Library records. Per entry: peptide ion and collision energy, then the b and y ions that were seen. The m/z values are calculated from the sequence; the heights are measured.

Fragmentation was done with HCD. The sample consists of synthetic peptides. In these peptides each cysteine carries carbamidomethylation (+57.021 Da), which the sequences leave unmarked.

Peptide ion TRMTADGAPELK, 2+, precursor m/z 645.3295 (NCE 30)
147.113 36 y_1+
258.156 4 b_2+
260.197 59 y_2+
367.169 2 b_7++
389.197 1 b_3+
389.239 2 y_3+
402.687 6 b_8++
451.213 7 b_9++
486.292 42 y_4+
490.244 1 b_4+
515.735 6 b_10++
516.755 1 y_10++
557.329 2 y_5+
561.281 3 b_5+
572.277 1 b_11++
594.806 1 y_11++
614.351 30 y_6+
676.308 49 b_6+
729.378 3 y_7+
733.330 10 b_7+
800.415 3 y_8+
804.367 89 b_8+
901.463 5 y_9+
1030.462 100 b_10+
1032.503 7 y_10+
1143.546 30 b_11+

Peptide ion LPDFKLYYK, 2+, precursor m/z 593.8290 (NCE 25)
147.113 4 y_1+
211.144 5 b_2+
310.176 3 y_2+
326.171 3 b_3+
431.247 2 y_6++
439.245 1 b_7++
473.239 3 y_3+
488.761 9 y_7++
520.776 1 b_8++
537.287 100 y_8++
586.324 3 y_4+
601.334 2 b_5+
714.419 3 y_5+
861.487 5 y_6+
877.482 2 b_7+
976.514 9 y_7+
1040.545 3 b_8+
1073.567 7 y_8+

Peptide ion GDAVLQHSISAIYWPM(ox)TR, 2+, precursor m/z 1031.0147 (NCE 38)
173.056 4 b_2+
175.119 21 y_1+
244.093 100 b_3+
276.167 10 y_2+
343.161 59 b_4+
456.245 76 b_5+
520.255 28 y_4+
584.304 4 b_6+
706.334 13 y_5+
721.363 19 b_7+
808.395 12 b_8+
869.397 13 y_6+
921.479 3 b_9+
982.482 5 y_7+
1008.511 3 b_10+
1079.548 8 b_11+
1140.551 18 y_9+
1253.635 9 y_10+
1340.667 10 y_11+
1355.695 4 b_13+
1477.726 5 y_12+
1541.775 21 b_14+

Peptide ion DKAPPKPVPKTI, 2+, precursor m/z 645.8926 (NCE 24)
233.150 19 y_2+
244.129 39 b_2+
315.166 59 b_3+
361.245 3 y_3+
412.219 6 b_4+
440.287 5 y_8++
458.297 47 y_4+
465.774 2 b_9++
488.813 41 y_9++
524.332 24 y_10++
529.821 83 b_10++
580.345 78 b_11++
588.379 31 y_11++
654.419 11 y_6+
782.513 2 y_7+
833.488 56 b_8+
879.566 11 y_8+
930.541 3 b_9+
976.619 100 y_9+
1047.656 30 y_10+
1058.636 20 b_10+

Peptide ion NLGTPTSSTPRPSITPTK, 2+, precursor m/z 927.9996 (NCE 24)
147.113 4 y_1+
228.134 17 b_2+
285.156 11 b_3+
345.213 28 y_3+
386.203 31 b_4+
446.261 8 y_4+
735.402 100 y_14++
743.430 5 y_7+
785.925 12 y_15++
814.436 58 y_16++
854.947 6 b_17++
870.978 15 y_17++
996.584 16 y_9+
1097.631 4 y_10+
1112.569 5 b_11+
1184.663 7 y_11+
1271.695 6 y_12+
1409.738 5 b_14+
1469.796 77 y_14+
1510.786 23 b_15+
1570.844 3 y_15+
1627.865 12 y_16+

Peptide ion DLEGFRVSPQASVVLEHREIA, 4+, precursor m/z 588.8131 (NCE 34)
203.139 5 y_2+
229.118 100 b_2+
252.133 1 y_6+++
313.174 19 y_5++
358.161 12 b_3+
359.680 3 b_6++
377.696 9 y_6++
409.214 1 b_7++
415.182 2 b_4+
434.238 27 y_7++
452.730 2 b_8++
483.600 19 y_13+++
483.772 34 y_8++
488.283 20 y_4+
512.611 1 y_14+++
533.306 11 y_9++
576.822 18 y_10++
597.667 2 y_16+++
612.341 20 y_11++
625.342 52 y_5+
646.690 3 y_17+++
665.697 51 y_18+++
708.711 68 y_19+++
718.352 4 b_6+
724.896 15 y_13++
746.406 3 y_20+++
754.384 48 y_6+
768.412 4 y_14++
817.420 3 b_7+
867.468 58 y_7+
904.452 7 b_8+
966.537 42 y_8+
1065.605 9 y_9+
1152.637 6 y_10+

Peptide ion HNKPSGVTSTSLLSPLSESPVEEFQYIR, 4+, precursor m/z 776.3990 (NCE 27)
175.119 30 y_1+
252.109 7 b_2+
288.203 18 y_2+
360.693 2 b_7++
380.204 4 b_3+
411.217 5 b_8++
428.222 3 y_6++
441.574 3 b_13+++
451.266 29 y_3+
454.733 5 b_9++
470.584 14 b_14+++
502.935 11 b_15+++
505.257 5 b_10++
540.630 6 b_16+++
548.773 12 b_11++
569.641 5 b_17+++
579.325 23 y_4+
590.803 98 y_9++
605.315 29 b_12++
612.655 3 b_18+++
634.320 32 y_10++
641.665 11 b_19+++
661.857 41 b_13++
705.373 100 b_14++
720.379 8 b_7+
726.393 30 y_5+
753.899 7 b_15++
810.441 34 b_16++
821.426 4 b_8+
847.425 29 y_14++
853.957 12 b_17++
855.436 31 y_6+
908.458 3 b_9+
918.479 14 b_18++
961.995 25 b_19++
984.479 49 y_7+
1060.055 3 b_21++
1083.547 15 y_8+
1096.538 4 b_11+
1180.600 99 y_9+
1189.098 4 b_23++
1209.622 3 b_12+
1267.632 22 y_10+
1322.706 7 b_13+
1326.661 3 b_25++
1396.674 6 y_11+
1409.738 7 b_14+
1483.706 8 y_12+

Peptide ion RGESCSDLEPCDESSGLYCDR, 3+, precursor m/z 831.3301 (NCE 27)
175.119 5 y_1+
290.146 4 y_2+
343.172 2 b_3+
363.666 1 y_5++
396.651 3 b_7++
430.204 1 b_4+
450.177 11 y_3+
453.193 3 b_8++
517.714 2 b_9++
566.240 1 b_10++
613.240 19 y_4+
646.256 1 b_11++
677.267 3 b_6+
681.258 2 y_11++
726.324 5 y_5+
729.785 94 y_12++
768.290 2 b_13++
783.345 17 y_6+
792.294 31 b_7+
794.306 2 y_13++
870.377 15 y_7+
883.833 1 b_16++
905.378 23 b_8+
940.375 2 b_17++
957.409 19 y_8+
1034.421 100 b_9+
1086.452 7 y_9+
1201.479 11 y_10+
1291.504 1 b_11+
1361.510 5 y_11+
1406.531 1 b_12+
1458.562 23 y_12+
1535.574 1 b_13+

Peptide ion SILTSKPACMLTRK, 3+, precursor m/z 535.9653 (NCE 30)
147.113 6 y_1+
201.123 45 b_2+
303.214 1 y_2+
314.207 5 b_3+
404.712 2 y_6++
415.255 1 b_4+
488.757 16 y_8++
517.346 4 y_4+
552.804 11 y_9++
596.320 21 y_10++
646.844 53 y_11++
648.386 4 y_5+
652.341 3 b_12++
703.386 100 y_12++
730.392 1 b_13++
759.928 1 y_13++
808.417 3 y_6+
879.454 2 y_7+
958.503 1 b_9+
976.507 42 y_8+
1104.602 1 y_9+
1191.634 2 y_10+

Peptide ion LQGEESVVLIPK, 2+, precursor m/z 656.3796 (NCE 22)
147.113 1 y_1+
242.150 62 b_2+
244.166 52 y_2+
299.171 5 b_3+
357.250 12 y_3+
428.214 6 b_4+
470.334 6 y_4+
535.808 1 y_10++
557.257 3 b_5+
569.402 7 y_5+
599.838 20 y_11++
644.289 1 b_6+
668.471 3 y_6+
743.357 3 b_7+
755.503 10 y_7+
842.425 4 b_8+
884.545 14 y_8+
955.509 10 b_9+
1013.588 5 y_9+
1068.594 17 b_10+
1070.609 100 y_10+
1198.668 1 y_11+

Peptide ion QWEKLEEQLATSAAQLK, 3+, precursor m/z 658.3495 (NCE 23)
147.113 21 y_1+
260.197 6 y_2+
315.145 9 b_2+
359.708 9 y_7++
459.293 15 y_4+
530.330 20 y_5+
536.259 31 b_8++
592.801 33 b_9++
617.362 45 y_6+
628.320 30 b_10++
678.843 10 b_11++
718.409 100 y_7+
789.446 78 y_8+
814.409 7 b_6+
829.952 20 y_15++
857.426 5 b_15++
1030.589 6 y_10+
1071.510 11 b_8+

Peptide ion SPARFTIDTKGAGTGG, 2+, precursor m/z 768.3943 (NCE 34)
133.061 5 y_2+
185.092 7 b_2+
234.108 10 y_3+
256.129 3 b_3+
291.130 7 y_4+
362.167 4 y_5+
412.230 13 b_4+
419.188 13 y_6+
444.732 3 b_8++
547.283 12 y_7+
559.299 7 b_5+
559.304 7 b_10++
587.814 26 b_11++
623.333 17 b_12++
648.331 20 y_8+
651.844 10 b_13++
660.346 12 b_6+
702.367 6 b_14++
724.878 3 y_15++
730.878 3 b_15++
763.358 5 y_9+
773.430 22 b_7+
888.457 100 b_8+
989.505 26 b_9+
1117.600 34 b_10+
1174.621 8 b_11+
1245.659 6 b_12+
1302.680 3 b_13+

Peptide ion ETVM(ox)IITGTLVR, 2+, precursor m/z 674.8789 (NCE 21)
175.119 11 y_1+
231.098 3 b_2+
274.187 10 y_2+
330.166 5 b_3+
387.271 10 y_3+
477.201 15 b_4+
488.319 7 y_4+
510.300 22 y_9++
545.341 51 y_5+
559.834 37 y_10++
590.285 23 b_5+
610.358 3 y_11++
646.388 100 y_6+
703.370 15 b_6+
759.472 88 y_7+
804.417 9 b_7+
861.439 2 b_8+
872.556 38 y_8+
962.486 2 b_9+
1019.592 28 y_9+
1075.570 1 b_10+
1118.660 5 y_10+
1174.639 3 b_11+